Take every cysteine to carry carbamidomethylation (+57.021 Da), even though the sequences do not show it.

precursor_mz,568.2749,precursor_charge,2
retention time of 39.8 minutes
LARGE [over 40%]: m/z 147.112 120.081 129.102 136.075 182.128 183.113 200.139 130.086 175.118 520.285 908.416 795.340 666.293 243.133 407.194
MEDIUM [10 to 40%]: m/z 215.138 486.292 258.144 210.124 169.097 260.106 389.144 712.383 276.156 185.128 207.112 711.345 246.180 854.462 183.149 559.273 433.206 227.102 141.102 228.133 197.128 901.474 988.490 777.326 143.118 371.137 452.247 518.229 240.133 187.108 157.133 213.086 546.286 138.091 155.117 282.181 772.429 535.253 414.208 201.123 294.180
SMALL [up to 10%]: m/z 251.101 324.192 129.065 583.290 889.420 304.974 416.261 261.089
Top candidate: QVLEMQMEK, confident, 99%
Molecular formula: C47H82N12O16S2 | Intensity explained: 41% | Bonds covered: 7 of 8 | From protein: Mitotic spindle assembly checkpoint protein MAD1 (Mad1l1, Q9WTX8) | Order not fixed by the main ion series: Q1-V2
Annotated peaks:
147.11 y1
129.10 y1-H2O
200.14 a2
130.09 y1-NH3
908.42 y7
795.34 y6
666.29 y5
407.19 y3
258.14 y2-H2O
210.12 b2-H2O
389.14 int EMQ
276.16 y2
711.35 b6-H2O
559.27 p-H2O^2
228.13 b2
777.33 y6-H2O
371.14 int EMQ-H2O
452.25 b4-H2O
518.23 y4-NH3
535.25 y4
324.19 b3-NH3
583.29 b5-H2O

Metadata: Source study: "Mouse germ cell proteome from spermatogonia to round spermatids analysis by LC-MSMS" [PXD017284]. In terms of species, the sample is from Mus musculus. Recorded for this sample: material: male germ cells; time: round spermatids; fraction: fraction 1. Proteins were digested with trypsin. Spectra were acquired by HCD fragmentation; the instrument was Q Exactive HF.